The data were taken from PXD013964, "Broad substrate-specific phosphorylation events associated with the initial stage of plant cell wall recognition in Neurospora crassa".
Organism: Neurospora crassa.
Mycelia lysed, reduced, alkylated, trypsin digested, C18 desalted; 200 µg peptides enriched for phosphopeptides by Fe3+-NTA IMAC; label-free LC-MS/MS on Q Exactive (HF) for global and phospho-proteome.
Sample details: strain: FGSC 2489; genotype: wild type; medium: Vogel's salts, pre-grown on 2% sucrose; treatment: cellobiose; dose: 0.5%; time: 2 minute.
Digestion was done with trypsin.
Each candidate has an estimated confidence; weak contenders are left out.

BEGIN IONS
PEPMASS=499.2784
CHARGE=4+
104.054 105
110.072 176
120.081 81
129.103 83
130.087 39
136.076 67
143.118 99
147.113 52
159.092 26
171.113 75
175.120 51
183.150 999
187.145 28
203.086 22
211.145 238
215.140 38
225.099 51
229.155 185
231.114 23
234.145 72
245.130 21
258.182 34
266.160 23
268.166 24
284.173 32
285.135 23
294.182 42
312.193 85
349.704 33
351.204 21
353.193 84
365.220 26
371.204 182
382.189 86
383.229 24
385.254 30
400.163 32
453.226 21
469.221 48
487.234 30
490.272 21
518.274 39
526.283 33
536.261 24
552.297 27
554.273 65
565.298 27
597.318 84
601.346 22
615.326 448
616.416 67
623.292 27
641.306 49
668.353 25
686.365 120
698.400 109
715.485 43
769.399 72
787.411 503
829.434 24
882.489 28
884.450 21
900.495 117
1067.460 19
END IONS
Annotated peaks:
* 110.072 = imm. H
* 129.103 = a2
* 616.416 = y5
* 175.120 = y1
* 715.485 = y6
* 258.182 = y4(2+)
* 385.254 = y3-NH3
Plausible peptides:
- VGLSHELADEDIVTIVKR [low, 60%]
Measured neutral mass: 1993.084 Da